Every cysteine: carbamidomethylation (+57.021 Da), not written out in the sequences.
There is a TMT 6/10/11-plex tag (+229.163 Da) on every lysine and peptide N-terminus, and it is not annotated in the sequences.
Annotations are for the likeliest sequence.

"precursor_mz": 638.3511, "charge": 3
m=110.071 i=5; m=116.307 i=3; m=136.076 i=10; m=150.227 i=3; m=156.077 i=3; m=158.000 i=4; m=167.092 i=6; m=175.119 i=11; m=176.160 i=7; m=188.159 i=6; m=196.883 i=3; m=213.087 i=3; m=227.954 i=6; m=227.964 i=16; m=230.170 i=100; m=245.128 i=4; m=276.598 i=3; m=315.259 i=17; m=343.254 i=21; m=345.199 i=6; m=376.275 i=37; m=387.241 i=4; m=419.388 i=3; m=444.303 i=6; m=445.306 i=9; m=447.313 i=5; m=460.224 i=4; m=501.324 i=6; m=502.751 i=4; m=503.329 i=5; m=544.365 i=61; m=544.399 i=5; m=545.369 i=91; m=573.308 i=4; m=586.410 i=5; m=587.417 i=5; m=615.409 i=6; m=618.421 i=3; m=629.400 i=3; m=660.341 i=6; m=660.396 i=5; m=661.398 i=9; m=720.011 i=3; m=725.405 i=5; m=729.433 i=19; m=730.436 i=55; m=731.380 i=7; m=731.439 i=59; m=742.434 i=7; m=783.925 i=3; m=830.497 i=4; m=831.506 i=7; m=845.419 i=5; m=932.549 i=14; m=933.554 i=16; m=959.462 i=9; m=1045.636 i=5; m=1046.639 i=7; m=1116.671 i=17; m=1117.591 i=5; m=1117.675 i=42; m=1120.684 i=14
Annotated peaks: y1 175.119, y7 742.434, b1 345.199, b2 460.224, b3 573.308, b4 660.341, b5 731.380, b7 845.419, b8 959.462, y7-NH3 725.405, intact tag 230.170
Putative peptide: DDLSAGGNLVSLGGRPR
Match probability: 90%
Chemical formula: C77[13C]4H138N25[15N]O27; Calculated mass: 1912.0329 Da; Share of listed intensity explained: 20%; Bond coverage: 9 of 16; Residues the ladder does not order: L9-V10, S11-P16

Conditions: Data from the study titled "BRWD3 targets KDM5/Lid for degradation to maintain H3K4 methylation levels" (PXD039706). Organism: Drosophila melanogaster. The sample: material: embryos; time: 18-24 h after egg laying; extract: anti-HA immunoprecipitation; mixed conditions: BRWD3-HA IP and Oregon-R control IP, 3 replicates each. Digestion protease: trypsin. For these measurements the instrument was Orbitrap Fusion and fragmentation was done by HCD.